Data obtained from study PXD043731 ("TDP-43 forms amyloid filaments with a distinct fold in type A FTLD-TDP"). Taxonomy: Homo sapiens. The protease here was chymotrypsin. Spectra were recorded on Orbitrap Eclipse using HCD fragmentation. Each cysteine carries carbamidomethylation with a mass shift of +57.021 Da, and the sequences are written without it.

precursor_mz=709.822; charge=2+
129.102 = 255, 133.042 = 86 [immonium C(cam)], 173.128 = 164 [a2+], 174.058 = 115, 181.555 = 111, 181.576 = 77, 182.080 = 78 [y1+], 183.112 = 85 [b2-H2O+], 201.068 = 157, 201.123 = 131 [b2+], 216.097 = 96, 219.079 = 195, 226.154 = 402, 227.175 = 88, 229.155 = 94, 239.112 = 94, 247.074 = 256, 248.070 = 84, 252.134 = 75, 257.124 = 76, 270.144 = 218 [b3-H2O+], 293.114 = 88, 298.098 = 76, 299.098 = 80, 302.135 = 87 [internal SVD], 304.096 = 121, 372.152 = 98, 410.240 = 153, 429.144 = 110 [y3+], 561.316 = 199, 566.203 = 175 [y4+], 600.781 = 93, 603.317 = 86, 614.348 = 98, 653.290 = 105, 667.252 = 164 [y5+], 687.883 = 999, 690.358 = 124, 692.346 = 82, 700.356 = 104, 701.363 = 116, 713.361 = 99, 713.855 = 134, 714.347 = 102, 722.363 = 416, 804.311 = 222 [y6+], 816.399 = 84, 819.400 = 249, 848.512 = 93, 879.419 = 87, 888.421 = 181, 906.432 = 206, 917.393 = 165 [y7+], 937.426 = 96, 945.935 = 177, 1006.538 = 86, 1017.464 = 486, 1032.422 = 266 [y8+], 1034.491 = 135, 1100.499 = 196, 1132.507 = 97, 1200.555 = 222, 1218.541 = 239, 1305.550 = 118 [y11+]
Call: LSSVDLHTHCSY
Confidence: 99%
PTMs: only the fixed ones; Intensity explained: 20%; Cleavages seen: 9 of 11; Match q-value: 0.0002; Residues whose order the peaks leave open: S3-V4, C10-S11